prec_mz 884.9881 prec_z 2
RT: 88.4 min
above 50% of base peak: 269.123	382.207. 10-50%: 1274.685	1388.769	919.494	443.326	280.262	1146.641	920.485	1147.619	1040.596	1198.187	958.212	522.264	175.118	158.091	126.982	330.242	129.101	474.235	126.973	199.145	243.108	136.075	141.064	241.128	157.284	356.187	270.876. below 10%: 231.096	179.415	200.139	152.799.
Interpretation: (carb)-PQLLQNINGIIEAFR (very likely)
Modifications: carbamylation on the N-terminus
Chemical formula: C79H129N23O23
Bonds covered: 7 of 14
Source protein: Cornulin (CRNN, Q9UBG3)
Protein positions: 2-16
Protein's organism: Homo sapiens
Labelled peaks: {"y(1)": 175.12, "y(4)": 522.26, "y(8)": 919.49, "y(11)": 1274.69, "b(1)": 141.06, "b(2)": 269.12, "b(3)": 382.21, "y(1)-NH3": 158.09, "a(2)": 241.13, "internal QN": 243.11}

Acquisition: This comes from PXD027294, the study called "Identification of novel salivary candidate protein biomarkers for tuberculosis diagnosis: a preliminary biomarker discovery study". The sample material stems from Homo sapiens. Recorded for this sample: material: saliva. The proteins were cleaved with trypsin. Spectra from Q Exactive, fragmentation method HCD.